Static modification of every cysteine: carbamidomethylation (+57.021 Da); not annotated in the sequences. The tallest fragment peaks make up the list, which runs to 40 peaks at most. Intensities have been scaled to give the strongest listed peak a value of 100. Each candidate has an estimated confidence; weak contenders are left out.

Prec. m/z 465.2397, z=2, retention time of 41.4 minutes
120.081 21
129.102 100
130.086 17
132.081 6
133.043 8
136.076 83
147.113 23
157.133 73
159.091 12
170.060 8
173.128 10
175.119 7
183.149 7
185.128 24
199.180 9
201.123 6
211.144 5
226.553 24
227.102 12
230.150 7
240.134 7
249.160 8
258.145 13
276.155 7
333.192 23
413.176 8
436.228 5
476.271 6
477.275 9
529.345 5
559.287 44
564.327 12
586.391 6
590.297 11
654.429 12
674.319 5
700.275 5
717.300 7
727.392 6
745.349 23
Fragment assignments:
ion	m/z
y1	147.113
y2	333.192
y4	559.287
y5	674.319
y6	745.349
b2	185.128
y1-H2O	129.102
y1-NH3	130.086
a2	157.133
imm(W)	159.091
ID: ALADPEWK
Posterior probability: 99%
PTMs: none | Chemical formula: C43H64N10O13 | Precursor error: -0.6 ppm | Explained intensity: 51%

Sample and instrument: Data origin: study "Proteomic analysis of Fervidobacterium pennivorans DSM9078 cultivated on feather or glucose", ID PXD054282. The sample comes from Fervidobacterium pennivorans DSM 9078. The sample: strain: DSM 9078; genome: CP003260. Proteolytic enzyme: trypsin. Note that the instrument was Orbitrap Exploris 480.